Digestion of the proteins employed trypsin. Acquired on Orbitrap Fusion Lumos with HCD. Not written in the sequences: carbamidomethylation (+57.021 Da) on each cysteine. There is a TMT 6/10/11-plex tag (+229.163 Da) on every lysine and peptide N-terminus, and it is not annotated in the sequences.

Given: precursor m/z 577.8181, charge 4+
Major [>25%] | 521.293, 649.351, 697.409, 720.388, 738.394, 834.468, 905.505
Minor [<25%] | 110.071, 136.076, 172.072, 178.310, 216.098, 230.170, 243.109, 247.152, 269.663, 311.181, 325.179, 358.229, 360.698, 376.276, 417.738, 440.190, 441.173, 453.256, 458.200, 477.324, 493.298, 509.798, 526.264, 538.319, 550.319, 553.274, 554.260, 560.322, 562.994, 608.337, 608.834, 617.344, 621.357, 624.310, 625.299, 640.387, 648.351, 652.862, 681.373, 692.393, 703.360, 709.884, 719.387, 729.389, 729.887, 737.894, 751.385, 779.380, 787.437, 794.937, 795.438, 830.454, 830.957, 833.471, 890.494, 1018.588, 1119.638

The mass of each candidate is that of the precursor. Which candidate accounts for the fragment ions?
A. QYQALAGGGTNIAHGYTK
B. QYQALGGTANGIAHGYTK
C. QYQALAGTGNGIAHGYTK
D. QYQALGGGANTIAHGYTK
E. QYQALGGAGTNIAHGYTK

Candidate D, QYQALGGGANTIAHGYTK. The b and y ions that match come to 19 for A, 21 for B, 18 for C, 25 for D and 22 for E.

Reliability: high
Assignments: immonium H (110.071) | immonium Y (136.076) | internal GGG (172.072) | internal NT (216.098) | whole tag (230.170) | internal GAN (243.109) | b1 (358.229) | y1 (376.276) | y5++ (417.738) | y6++ (453.256) | y2 (477.324) | a2 (493.298) | y7++ (509.798) | b2 (521.293) | y8++ (560.322) | y9-H2O++ (608.337) | y9-NH3++ (608.834) | y9++ (617.344) | a3 (621.357) | y3 (640.387) | b3 (649.351) | y10++ (652.862) | y11++ (681.373) | a4 (692.393) | y4 (697.409) | b4-NH3 (703.360) | y12++ (709.884) | b4 (720.388) | y13-H2O++ (729.389) | y13-NH3++ (729.887) | y13++ (738.394) | y14++ (794.937) | y14++ M+1 (795.438) | y15++ (830.454) | y15++ M+1 (830.957) | b5 (833.471) | y5 (834.468) | b6 (890.494) | y6 (905.505) | y7 (1018.588) | y8 (1119.638)